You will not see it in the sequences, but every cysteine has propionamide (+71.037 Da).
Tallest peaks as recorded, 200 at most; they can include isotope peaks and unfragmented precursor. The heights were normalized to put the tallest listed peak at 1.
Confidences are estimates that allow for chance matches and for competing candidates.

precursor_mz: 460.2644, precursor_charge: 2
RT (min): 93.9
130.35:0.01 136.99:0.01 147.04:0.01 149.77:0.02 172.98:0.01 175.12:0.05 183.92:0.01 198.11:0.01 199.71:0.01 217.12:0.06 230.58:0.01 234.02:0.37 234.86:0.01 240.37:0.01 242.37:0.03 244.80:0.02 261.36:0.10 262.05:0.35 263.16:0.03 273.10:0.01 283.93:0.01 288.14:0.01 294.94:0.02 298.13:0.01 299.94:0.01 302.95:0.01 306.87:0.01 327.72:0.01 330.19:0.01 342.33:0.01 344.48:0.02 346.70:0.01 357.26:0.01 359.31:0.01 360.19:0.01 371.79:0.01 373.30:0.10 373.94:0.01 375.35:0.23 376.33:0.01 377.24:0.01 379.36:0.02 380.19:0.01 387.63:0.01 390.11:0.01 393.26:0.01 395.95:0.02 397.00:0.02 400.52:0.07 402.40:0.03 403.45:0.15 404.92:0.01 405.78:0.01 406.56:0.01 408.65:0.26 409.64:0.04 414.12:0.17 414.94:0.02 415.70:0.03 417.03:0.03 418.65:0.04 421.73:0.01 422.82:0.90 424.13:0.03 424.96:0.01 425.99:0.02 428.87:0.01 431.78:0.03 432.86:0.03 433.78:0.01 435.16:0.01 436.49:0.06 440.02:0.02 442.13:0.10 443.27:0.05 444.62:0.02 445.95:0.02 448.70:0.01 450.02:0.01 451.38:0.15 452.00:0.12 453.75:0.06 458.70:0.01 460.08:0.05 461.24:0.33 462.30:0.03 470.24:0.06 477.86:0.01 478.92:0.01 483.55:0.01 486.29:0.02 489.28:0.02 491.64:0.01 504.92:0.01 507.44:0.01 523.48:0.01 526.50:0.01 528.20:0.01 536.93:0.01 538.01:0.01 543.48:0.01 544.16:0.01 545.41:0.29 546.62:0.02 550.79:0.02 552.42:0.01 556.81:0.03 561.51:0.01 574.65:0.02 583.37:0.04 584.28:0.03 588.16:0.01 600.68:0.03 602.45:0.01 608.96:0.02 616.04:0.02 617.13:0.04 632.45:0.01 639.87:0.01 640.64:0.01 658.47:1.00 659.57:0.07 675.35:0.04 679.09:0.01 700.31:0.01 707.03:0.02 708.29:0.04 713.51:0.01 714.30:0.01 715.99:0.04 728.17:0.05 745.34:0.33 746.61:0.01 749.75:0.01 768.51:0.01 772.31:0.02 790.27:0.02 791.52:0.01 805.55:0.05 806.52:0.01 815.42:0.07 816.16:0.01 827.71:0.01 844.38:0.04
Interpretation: NFIKELVG (confidence 0.99)
Precursor mass error: -3.5 ppm | Matched intensity: 56% | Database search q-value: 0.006 | Protein match: Acetyl-CoA synthase subunit delta (CPZ25_018690, A0A4P9CEB2) | Position in protein: 304-311 | Taxon: Eubacterium maltosivorans | Observed mass: 918.514 Da | Order not shown by the fragments: K4-L6
Peak labels:
ion	m/z
y2	175.12
y5	545.41
y6	658.47
y7	805.55
y7++	403.45
b2	262.05
b3	375.35
b6	745.34
b6++	373.30
b7++	422.82
a2	234.02
precursor-H2O++	451.38
b3 M+1	376.33
y6 M+1	659.57
y7 M+1	806.52

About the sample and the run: Sample species: Eubacterium maltosivorans. Recorded for this sample: material: cells; time: late exponential phase. The protein sample was treated with trypsin for digestion. Instrument used: LTQ Orbitrap. Fragmentation used: CID. Low-resolution MS/MS; allow 0.5 m/z on fragment masses.